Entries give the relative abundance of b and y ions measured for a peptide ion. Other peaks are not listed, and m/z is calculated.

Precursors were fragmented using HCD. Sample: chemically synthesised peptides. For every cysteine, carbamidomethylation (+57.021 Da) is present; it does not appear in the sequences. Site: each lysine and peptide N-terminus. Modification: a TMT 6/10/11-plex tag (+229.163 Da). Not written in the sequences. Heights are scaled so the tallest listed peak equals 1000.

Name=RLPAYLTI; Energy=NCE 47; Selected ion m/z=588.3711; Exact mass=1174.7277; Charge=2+
mz:132.102 int:610 y1
mz:233.150 int:620 y2
mz:334.226 int:860 b4++
mz:386.271 int:1000 b1
mz:415.758 int:840 b5++
mz:472.300 int:90 b6++
mz:499.355 int:240 b2
mz:596.408 int:130 b3
mz:667.445 int:920 b4
mz:830.509 int:840 b5
$$$$

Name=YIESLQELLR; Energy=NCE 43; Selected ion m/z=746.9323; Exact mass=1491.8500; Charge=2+
mz:175.119 int:1000 y1
mz:288.203 int:140 y2
mz:393.234 int:710 b1
mz:401.287 int:370 y3
mz:506.318 int:260 b2
mz:530.330 int:70 y4
mz:635.360 int:410 b3
mz:658.388 int:70 y5
mz:722.392 int:600 b4
mz:771.472 int:60 y6
mz:835.476 int:320 b5
mz:858.504 int:270 y7
mz:963.535 int:210 b6
mz:987.547 int:170 y8
mz:1092.578 int:230 b7
mz:1100.631 int:190 y9
mz:1205.661 int:30 b8
$$$$

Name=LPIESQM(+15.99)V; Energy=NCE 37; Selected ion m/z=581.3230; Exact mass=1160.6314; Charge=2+
mz:118.086 int:20 y1
mz:265.122 int:440 y2
mz:343.254 int:1000 b1
mz:393.180 int:10 y3
mz:440.307 int:130 b2
mz:553.391 int:870 b3
mz:682.434 int:940 b4
mz:769.466 int:310 b5
mz:897.524 int:290 b6
mz:1044.560 int:20 b7
$$$$

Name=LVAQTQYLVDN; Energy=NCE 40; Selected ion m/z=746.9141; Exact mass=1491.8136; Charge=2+
mz:133.061 int:270 y1
mz:248.088 int:230 y2
mz:343.254 int:470 b1
mz:347.156 int:30 y3
mz:442.323 int:700 b2
mz:513.360 int:880 b3
mz:641.418 int:1000 b4
mz:742.466 int:430 b5
mz:870.525 int:900 b6
mz:1033.588 int:210 b7
mz:1146.672 int:30 b8
$$$$

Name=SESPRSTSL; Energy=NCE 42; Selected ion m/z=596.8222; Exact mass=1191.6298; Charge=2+
mz:132.102 int:120 y1
mz:219.134 int:310 y2
mz:317.202 int:190 b1
mz:320.182 int:10 y3
mz:393.719 int:300 b5++
mz:407.214 int:60 y4
mz:437.235 int:50 b6++
mz:446.245 int:510 b2
mz:487.759 int:60 b7++
mz:531.275 int:200 b8++
mz:533.277 int:1000 b3
mz:563.315 int:20 y5
mz:630.330 int:40 b4
mz:660.367 int:160 y6
mz:747.400 int:230 y7
mz:876.442 int:70 y8
$$$$

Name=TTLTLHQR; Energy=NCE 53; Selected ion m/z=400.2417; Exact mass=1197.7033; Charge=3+
mz:175.119 int:570 y1
mz:220.622 int:90 y3++
mz:303.178 int:340 y2
mz:331.218 int:1000 b1
mz:432.266 int:750 b2
mz:440.236 int:150 y3
mz:545.350 int:80 b3
mz:553.320 int:30 y4
mz:654.368 int:10 y5
$$$$